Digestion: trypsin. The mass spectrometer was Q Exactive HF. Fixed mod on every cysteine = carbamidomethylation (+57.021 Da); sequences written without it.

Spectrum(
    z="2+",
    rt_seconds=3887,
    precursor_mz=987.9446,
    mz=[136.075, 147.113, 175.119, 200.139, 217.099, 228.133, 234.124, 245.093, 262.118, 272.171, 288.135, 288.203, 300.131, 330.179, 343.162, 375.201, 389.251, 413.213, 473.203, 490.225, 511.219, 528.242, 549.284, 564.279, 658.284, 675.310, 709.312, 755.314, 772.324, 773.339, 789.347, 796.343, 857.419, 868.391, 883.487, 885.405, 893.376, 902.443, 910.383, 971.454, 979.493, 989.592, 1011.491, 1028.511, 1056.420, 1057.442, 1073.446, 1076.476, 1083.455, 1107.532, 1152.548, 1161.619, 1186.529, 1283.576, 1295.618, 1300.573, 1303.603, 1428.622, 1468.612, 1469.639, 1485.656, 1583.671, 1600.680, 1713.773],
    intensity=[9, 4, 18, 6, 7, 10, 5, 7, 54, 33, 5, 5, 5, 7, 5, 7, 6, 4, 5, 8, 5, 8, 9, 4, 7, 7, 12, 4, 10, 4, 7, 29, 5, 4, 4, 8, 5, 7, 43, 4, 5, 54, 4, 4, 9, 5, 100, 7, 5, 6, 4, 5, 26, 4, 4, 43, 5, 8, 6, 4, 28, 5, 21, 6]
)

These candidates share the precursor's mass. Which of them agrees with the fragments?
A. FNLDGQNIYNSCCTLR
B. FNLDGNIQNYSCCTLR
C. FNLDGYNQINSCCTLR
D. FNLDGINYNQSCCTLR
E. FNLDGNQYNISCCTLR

Choice A (FNLDGQNIYNSCCTLR).

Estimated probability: 99%
Fragment assignments:
* 175.119 = y1
* 288.203 = y2
* 389.251 = y3
* 549.284 = y4
* 709.312 = y5
* 796.343 = y6
* 910.383 = y7
* 1073.446 = y8
* 1186.529 = y9
* 1300.573 = y10
* 1428.622 = y11
* 1485.656 = y12
* 1600.680 = y13
* 1713.773 = y14
* 262.118 = b2
* 375.201 = b3
* 490.225 = b4
* 675.310 = b6
* 789.347 = b7
* 902.443 = b8
* 1056.420 = y8-NH3
* 1468.612 = y12-NH3
* 1583.671 = y13-NH3
* 245.093 = b2-NH3
* 473.203 = b4-NH3
* 658.284 = b6-NH3
* 772.324 = b7-NH3
* 885.405 = b8-NH3
* 234.124 = a2
* 200.139 = int NL-CO
* 228.133 = int NL
* 300.131 = int GQN
* 343.162 = int NLD
* 413.213 = int GQNI
* 136.075 = Y immonium